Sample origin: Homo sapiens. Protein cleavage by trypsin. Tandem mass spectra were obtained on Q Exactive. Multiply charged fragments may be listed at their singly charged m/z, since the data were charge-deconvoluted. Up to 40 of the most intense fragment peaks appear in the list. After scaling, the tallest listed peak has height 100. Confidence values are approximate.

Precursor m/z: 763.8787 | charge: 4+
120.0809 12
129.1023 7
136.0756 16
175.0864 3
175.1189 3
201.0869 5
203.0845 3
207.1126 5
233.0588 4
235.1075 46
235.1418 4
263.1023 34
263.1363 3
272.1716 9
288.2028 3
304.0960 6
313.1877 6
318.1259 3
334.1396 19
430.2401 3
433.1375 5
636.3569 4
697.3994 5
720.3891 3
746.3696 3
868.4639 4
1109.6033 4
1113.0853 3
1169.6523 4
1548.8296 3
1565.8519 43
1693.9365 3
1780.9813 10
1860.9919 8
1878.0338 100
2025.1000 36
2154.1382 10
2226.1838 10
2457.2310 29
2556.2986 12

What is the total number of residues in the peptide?
27 residues in total.

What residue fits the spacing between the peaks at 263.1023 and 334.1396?
Between the peaks lies a gap of 71.0373, matching alanine (A), for which the residue mass is 71.0371.

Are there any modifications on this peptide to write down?
Nope.

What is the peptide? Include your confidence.
DFAYVCEAEFPSKPVAEYLTRPHLGGR
Estimated probability: 0.99

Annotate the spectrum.
m/z 1878.03: y17
m/z 235.11: a2
m/z 1565.85: y14
m/z 2025.10: y18
m/z 263.10: b2
m/z 2457.23: y22
m/z 334.14: b3
m/z 136.08: Imm-Y
m/z 2556.30: y23
m/z 120.08: Imm-F
m/z 2154.14: y19
m/z 1780.98: y16
m/z 1860.99: y17-NH3
m/z 304.10: int CEA
m/z 313.19: int PSK
m/z 433.14: int CEAE
m/z 201.09: int EA
m/z 1169.65: y10
m/z 235.14: int YV-CO
m/z 636.36: y6
m/z 233.06: int CE
m/z 1113.09: y20++
m/z 1693.94: y15
m/z 175.12: y1
m/z 203.08: int VC
m/z 1548.83: y14-NH3
m/z 263.14: int YV

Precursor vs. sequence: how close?
The error is -1.8 ppm relative to the theoretical m/z of 763.8801.

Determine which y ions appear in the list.
y1, y6, y10, y14, y15, y16, y17, y18, y19, y20, y22 and y23.

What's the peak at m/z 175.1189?
What appears at m/z 175.1189 is y1, namely the last residue (R), charge 1+.